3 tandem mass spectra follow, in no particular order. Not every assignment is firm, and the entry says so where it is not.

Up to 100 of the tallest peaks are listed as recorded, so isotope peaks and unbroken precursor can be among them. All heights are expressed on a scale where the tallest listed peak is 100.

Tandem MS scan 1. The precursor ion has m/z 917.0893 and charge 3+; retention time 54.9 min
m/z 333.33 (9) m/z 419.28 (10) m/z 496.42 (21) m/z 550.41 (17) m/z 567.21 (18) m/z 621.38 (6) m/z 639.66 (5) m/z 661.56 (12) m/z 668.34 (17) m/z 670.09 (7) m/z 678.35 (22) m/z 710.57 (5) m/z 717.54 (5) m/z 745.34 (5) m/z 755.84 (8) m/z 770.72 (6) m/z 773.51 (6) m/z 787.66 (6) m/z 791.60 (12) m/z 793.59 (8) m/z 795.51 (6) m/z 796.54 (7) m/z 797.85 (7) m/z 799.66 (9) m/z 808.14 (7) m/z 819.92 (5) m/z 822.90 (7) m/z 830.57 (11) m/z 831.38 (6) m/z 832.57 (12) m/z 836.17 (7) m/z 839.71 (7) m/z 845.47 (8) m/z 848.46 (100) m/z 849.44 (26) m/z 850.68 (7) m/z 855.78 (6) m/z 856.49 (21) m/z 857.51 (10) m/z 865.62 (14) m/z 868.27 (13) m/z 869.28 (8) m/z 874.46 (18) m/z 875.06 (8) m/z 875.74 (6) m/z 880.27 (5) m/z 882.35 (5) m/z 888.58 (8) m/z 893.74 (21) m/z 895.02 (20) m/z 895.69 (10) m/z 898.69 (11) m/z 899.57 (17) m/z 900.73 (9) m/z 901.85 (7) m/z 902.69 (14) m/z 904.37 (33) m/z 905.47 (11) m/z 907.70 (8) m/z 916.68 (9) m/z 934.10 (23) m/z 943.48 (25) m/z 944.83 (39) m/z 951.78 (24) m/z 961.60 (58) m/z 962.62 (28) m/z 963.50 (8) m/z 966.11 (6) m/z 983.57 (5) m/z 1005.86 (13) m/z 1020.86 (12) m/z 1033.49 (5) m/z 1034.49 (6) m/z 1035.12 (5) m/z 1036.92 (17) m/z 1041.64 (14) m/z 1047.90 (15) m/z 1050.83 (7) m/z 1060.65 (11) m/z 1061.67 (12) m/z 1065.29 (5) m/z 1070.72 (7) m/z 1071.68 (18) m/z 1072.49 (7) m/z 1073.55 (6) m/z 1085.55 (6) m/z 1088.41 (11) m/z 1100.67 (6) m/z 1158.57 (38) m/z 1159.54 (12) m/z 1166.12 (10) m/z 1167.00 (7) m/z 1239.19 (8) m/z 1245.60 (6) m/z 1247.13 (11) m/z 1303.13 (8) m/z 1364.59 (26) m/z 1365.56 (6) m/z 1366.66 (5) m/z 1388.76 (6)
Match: AGQCVIGLQM[+15.9949]GTNKCASQSGMTAYGTR
Certainty: probable
Assigned peaks: 333.33 [y3], 496.42 [y4], 567.21 [y5], 668.34 [y6], 796.54 [b16^2], 856.49 [y8], 857.51 [y8 M+1], 874.46 [y25^3], 893.74 [y26^3], 895.02 [b18-18^2], 904.37 [b18^2], 943.48 [y9], 1041.64 [b21^2], 1071.68 [y10], 1072.49 [y10 M+1], 1158.57 [y11], 1159.54 [y11 M+1], 1247.13 [y24^2]

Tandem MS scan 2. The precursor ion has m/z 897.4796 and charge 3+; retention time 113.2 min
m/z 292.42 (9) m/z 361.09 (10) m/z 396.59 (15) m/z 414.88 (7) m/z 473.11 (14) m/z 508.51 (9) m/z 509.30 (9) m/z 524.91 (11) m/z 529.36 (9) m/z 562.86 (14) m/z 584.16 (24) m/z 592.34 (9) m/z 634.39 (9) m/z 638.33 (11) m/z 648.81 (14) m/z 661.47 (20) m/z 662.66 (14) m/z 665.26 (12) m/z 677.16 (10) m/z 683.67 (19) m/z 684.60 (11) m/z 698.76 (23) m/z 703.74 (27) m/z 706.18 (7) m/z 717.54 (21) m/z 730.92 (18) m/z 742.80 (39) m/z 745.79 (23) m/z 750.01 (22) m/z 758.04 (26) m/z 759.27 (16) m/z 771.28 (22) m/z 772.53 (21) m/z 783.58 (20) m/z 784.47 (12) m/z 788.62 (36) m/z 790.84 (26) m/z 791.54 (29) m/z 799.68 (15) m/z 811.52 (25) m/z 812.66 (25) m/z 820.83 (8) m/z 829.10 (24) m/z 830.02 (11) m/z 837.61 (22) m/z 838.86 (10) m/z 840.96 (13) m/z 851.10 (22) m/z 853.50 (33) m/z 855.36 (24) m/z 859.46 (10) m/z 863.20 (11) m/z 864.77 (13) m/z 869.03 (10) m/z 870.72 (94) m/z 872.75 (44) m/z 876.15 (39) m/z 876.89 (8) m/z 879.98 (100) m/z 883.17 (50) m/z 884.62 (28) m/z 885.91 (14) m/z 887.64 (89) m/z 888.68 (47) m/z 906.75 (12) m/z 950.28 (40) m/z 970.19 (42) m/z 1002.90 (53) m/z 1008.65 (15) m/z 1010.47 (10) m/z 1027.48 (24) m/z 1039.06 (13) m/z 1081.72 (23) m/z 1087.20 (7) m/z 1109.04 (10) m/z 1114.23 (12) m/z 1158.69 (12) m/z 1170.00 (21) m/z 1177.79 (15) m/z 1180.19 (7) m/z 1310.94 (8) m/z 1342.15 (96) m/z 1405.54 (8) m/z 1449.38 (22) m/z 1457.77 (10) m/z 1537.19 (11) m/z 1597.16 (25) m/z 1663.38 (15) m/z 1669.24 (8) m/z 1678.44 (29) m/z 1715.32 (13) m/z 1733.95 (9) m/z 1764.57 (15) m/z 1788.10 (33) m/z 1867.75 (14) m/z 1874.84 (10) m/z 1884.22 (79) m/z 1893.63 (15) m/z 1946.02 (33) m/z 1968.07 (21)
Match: LCVGRAAAAAAAVAVPLAGGQEGSPGGGRR
Certainty: probable
Assigned peaks: 529.36 [b5 or y11^2], 648.81 [b15^2], 698.76 [y15^2], 742.80 [b8], 783.58 [y17^2], 872.75 [y9], 884.62 [b10], 1081.72 [y25^2]

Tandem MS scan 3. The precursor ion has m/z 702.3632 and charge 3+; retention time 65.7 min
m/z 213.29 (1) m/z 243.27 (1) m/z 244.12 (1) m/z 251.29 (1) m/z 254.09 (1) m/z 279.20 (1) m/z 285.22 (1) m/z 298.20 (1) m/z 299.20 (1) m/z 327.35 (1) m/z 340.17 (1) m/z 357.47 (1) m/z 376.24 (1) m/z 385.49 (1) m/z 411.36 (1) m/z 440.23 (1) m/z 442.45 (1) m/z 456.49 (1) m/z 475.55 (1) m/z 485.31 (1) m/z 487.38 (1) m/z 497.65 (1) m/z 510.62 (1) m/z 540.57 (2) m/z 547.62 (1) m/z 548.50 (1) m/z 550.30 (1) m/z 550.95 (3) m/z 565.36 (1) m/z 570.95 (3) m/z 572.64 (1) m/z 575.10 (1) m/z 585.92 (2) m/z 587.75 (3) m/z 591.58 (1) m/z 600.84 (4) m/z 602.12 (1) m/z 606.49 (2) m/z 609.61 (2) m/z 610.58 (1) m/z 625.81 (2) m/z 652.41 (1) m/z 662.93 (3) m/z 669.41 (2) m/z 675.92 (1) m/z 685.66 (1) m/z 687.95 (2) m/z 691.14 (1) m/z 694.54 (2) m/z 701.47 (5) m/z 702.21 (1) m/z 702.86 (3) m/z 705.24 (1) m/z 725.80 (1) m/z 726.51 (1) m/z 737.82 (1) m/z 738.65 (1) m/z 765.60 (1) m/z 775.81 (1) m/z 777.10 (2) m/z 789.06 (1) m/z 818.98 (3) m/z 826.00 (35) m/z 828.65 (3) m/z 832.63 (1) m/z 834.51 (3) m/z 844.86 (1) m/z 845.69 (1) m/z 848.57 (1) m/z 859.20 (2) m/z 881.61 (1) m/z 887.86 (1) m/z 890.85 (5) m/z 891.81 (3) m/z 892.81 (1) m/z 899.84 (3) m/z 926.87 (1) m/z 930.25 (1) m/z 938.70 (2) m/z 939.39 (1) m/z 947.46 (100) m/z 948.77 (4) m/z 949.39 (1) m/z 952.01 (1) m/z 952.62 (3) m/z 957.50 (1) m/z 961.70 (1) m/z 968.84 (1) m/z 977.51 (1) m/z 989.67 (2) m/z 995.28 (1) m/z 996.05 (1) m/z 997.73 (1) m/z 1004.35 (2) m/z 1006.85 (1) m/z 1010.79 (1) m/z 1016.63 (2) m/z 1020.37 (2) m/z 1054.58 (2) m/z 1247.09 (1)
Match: VINEPTAAALAYGLDKSEDK
Certainty: favoured
Assigned peaks: 550.95 [y16^3], 606.49 [y5], 777.10 [y15^2], 834.51 [y7], 947.46 [y18^2]

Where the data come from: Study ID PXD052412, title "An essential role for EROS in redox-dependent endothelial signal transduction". The sample comes from Homo sapiens. The enzyme used for digestion was trypsin. Spectra from LTQ Orbitrap Elite, fragmentation method CID. Fragments were measured at unit resolution, so match them within 0.5 m/z.